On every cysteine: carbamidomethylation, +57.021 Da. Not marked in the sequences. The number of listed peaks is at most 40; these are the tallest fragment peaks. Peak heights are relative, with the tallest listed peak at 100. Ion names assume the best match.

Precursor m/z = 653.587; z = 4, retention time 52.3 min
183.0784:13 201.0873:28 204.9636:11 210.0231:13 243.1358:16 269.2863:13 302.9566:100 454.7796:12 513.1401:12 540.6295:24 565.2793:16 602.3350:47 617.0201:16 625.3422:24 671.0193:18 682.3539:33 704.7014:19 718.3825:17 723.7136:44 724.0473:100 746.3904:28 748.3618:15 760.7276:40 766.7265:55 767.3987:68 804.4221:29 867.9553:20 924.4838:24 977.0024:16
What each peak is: 183.0784 b_2-H2O, 201.0873 b_2, 243.1358 int. IE, 540.6295 y_14+++, 602.3350 y_11++, 671.0193 y_17+++, 682.3539 y_12++, 704.7014 y_18+++, 723.7136 y_19+++, 724.0473 y_19+++ isotope, 746.3904 y_13++, 766.7265 y_20+++, 804.4221 y_21+++, 867.9553 y_15++, 924.4838 y_16++
Ranked matches:
1. EAIEGTYIDKKCPFTGNVSIRGR	firm, 99%
Modifications: only the fixed ones; Elemental formula: C113H183N33O36S; Monoisotopic mass: 2610.3224 Da; Bond coverage: 11 of 22; From protein: Small ribosomal subunit protein uS17 (RPS11, P62280); Location: 49-71

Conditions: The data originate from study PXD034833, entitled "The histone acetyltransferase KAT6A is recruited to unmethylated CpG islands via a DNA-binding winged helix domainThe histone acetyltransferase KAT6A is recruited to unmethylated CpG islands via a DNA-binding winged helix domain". The biological material was derived from Homo sapiens. Recorded for this sample: strain: HEK293; material: cells; extract: FLAG immunoprecipitation. Digestion was done with trypsin. Spectra were acquired by HCD fragmentation; the instrument was Q Exactive HF.